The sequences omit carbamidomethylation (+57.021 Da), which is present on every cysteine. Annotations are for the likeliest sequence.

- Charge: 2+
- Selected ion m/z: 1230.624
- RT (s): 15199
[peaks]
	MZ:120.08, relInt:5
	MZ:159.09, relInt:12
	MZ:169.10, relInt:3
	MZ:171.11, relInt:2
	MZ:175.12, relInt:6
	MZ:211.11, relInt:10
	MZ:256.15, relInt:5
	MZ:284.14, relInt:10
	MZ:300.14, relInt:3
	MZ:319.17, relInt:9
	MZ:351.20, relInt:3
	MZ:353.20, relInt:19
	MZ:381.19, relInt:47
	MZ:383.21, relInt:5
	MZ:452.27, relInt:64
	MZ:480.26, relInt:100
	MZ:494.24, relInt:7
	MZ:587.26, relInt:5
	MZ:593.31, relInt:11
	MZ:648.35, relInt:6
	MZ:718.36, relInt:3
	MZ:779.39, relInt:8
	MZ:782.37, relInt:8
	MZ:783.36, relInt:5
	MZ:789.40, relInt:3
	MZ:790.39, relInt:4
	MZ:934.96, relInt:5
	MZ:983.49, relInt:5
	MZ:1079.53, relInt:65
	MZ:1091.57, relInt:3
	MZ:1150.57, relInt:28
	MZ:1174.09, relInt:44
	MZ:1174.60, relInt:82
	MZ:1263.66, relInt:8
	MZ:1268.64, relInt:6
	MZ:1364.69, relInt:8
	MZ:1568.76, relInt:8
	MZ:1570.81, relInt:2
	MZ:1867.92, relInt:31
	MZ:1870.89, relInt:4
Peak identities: y1 +R (175.12), y3 +GS (319.17), y7 (782.37), y10 +PSL (1079.53), y11 +A (1150.57), y12 +L (1263.66), y13 +T (1364.69), y18 (1867.92), y22++ (1174.09), b2 +(ac)-AP (211.11), b4 +PW (494.24), b5 +V (593.31), internal-PAM (300.14), internal-PPW (381.19), internal-PWV (383.21), internal-PPWV (480.26), internal-PPWVPA (648.35), F immonium (120.08), W immonium (159.09), y22++ M+1 (1174.60)
Assignment: (ac)-APPWVPAMGFTLAPSLGCFVGSR (prob. 99%)
Mods: acetylation on the N-terminus | Molecular formula: C114H170N28O29S2 | Intensity explained: 75% | Bonds covered: 11 of 22 | Source protein: Translocator protein (TSPO, P30536) | Protein positions: 2-24 | Precursor neutral mass: 2459.233 Da | Order not shown by the fragments: P3-W4, P6-F10, P14-L16, G17-V20, G21-S22

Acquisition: The sample material stems from Homo sapiens. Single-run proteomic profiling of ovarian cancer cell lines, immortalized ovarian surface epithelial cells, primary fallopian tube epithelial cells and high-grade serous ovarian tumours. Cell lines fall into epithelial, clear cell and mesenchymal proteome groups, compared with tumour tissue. Sample conditions: material: cell line; strain: IOSE397. Protease: trypsin. Note that fragmentation was by HCD.